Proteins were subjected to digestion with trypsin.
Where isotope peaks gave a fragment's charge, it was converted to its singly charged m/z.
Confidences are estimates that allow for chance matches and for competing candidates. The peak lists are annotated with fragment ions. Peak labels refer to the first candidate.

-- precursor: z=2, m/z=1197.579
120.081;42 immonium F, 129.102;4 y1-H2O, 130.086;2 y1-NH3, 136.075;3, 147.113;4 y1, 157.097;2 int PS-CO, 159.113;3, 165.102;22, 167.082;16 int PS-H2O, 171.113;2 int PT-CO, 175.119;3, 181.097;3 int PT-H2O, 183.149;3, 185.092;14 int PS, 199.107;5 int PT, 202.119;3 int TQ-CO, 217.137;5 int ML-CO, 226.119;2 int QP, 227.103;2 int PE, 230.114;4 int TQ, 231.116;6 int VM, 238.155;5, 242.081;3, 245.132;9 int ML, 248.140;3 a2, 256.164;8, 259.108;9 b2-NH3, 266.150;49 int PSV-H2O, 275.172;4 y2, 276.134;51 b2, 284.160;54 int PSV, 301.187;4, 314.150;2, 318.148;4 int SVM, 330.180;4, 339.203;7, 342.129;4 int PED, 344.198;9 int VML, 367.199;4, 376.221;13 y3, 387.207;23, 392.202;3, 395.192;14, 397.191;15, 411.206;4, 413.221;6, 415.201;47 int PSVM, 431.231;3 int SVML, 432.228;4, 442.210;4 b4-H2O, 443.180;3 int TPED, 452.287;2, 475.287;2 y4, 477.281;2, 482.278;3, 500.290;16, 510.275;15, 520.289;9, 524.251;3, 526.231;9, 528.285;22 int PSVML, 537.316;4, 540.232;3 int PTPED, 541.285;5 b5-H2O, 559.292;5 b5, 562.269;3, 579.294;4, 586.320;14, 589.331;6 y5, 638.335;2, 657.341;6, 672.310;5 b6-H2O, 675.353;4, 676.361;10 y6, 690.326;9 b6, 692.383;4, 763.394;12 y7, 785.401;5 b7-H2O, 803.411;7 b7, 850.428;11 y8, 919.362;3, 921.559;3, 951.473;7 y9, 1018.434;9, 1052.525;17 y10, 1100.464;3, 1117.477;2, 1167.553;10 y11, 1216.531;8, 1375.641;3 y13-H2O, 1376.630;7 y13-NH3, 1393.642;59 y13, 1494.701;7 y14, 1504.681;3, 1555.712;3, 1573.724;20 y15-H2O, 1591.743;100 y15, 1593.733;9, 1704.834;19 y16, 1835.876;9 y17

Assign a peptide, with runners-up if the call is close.
FQPSVMLPTPEDTTSSSNVTQK (prob. 99%)